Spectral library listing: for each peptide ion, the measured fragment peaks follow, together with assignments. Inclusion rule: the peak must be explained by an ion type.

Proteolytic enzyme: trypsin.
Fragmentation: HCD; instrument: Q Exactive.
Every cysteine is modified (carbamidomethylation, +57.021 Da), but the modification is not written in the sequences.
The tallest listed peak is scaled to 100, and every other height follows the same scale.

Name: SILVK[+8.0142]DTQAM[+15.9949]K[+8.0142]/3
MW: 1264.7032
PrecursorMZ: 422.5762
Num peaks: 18
101.072 7 immonium Q
137.117 46 y1-18
155.128 8 y1
173.129 100 a2
201.123 16 b2
302.163 2 y2
309.201 2 y3-64
373.201 3 y3
395.227 5 y7-64^2+
418.215 3 y7-18^2+
427.226 9 y7^2+
444.762 2 y8-64^2+
476.759 3 y8^2+
533.296 6 y9^2+
538.308 2 y5-64
653.333 7 y6-64
717.333 13 y6
853.445 10 y7
Conf.: 0.99

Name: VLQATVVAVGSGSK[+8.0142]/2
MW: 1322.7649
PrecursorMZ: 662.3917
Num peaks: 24
101.072 100 immonium Q
137.117 47 y1-18
155.127 21 y1
172.108 13 internal QA-28
173.128 10 internal TV-28
183.113 9 internal TV-18
185.165 95 a2
200.103 28 internal QA
201.124 22 internal TV
213.160 65 b2
242.150 54 internal LQ
313.189 12 internal LQA
341.219 62 b3
386.211 24 y4
412.259 9 b4
443.234 75 y5
542.303 39 y6
547.307 50 y12-18^2+
613.340 77 y7
712.409 94 y8
811.475 48 y9
912.524 63 y10
965.546 10 y11-18
983.560 48 y11
Conf.: 0.99

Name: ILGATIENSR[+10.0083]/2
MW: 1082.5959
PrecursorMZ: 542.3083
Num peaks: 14
143.118 4 internal LG-28
171.113 6 internal LG
185.128 18 y1
199.181 78 a2
227.176 21 b2
284.197 18 b3
386.201 5 y3
497.227 7 y4-18
515.243 14 y4
628.329 8 y5
729.379 23 y6
839.423 6 y8-18
857.437 100 y8
970.516 15 y9
Conf.: 0.99